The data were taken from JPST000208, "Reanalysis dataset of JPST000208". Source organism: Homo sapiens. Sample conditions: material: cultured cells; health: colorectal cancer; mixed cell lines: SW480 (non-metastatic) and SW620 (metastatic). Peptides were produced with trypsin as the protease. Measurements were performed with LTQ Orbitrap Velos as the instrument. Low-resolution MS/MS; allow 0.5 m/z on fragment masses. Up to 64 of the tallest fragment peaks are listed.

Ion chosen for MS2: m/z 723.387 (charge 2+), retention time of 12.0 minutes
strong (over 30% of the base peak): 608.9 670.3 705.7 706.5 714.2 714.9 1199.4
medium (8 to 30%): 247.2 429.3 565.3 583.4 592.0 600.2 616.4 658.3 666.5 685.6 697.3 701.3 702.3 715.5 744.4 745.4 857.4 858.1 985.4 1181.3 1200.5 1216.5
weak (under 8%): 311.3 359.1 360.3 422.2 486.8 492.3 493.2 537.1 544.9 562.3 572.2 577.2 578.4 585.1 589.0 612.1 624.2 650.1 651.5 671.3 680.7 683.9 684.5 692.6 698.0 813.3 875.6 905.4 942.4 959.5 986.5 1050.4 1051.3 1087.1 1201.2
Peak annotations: {"359.1": "y3 +VIK", "701.3": "y6 +TIQ", "959.5": "b8", "583.4": "y5-NH3", "684.5": "y6-NH3", "600.2": "y5 or b5-NH3", "714.9": "prec-H2O²⁺"}
Match: C[+57.0215]VEDLQTIQVIK
Confidence: 50%
Alternatives: none
Neutral mass: 1444.759 Da